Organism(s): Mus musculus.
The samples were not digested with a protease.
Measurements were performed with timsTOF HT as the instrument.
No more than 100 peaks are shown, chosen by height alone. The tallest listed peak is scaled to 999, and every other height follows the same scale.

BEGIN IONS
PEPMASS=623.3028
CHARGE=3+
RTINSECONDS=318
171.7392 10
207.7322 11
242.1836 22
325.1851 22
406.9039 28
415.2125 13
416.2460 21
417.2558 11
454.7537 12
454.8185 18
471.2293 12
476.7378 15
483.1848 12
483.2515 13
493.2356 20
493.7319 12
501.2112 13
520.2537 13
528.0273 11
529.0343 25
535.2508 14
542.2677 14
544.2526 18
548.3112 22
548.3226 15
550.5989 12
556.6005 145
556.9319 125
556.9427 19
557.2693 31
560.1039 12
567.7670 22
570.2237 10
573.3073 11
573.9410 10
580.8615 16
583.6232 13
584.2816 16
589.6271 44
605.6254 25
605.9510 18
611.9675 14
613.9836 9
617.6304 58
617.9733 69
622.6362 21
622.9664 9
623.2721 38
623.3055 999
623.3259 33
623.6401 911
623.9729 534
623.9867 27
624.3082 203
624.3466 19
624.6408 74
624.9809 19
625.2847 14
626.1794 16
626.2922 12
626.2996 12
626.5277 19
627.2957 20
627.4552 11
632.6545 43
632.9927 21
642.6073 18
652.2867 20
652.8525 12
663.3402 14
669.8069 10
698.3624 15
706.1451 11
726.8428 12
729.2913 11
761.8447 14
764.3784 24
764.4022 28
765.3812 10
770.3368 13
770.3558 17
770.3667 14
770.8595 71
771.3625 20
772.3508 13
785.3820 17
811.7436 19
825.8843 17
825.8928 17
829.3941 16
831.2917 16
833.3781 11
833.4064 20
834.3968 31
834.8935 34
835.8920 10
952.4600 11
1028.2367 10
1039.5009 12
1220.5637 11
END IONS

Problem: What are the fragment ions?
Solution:
548.3112	y5
325.1851	y6^2 +T
764.3784	y7 +D
952.4600	y9 +ST
476.7378	y9^2
1039.5009	y10 +S
520.2537	y10^2
626.2996	y12^2 +PD
669.8069	y13^2 +S
726.8428	y14^2 +N
770.3558	y15^2 +S
834.3968	y16^2 +K
556.6005	y16^3
416.2460	b4
829.3941	b8
415.2125	b8^2
761.8447	y15-NH3^2
825.8843	y16-NH3^2
493.2356	b10-H2O^2
544.2526	b11-NH3^2
652.2867	b13-NH3^2
617.6304	precursor-NH3^3
623.3055	precursor^3
556.9319	y16^3 iso1
557.2693	y16^3 iso2
623.6401	precursor^3 iso1
623.9729	precursor^3 iso2
624.3082	precursor^3 iso3
765.3812	y7 iso1
834.8935	y16^2 iso1

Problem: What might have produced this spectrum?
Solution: SIKSNSPDSSTDTSGKRT (99%)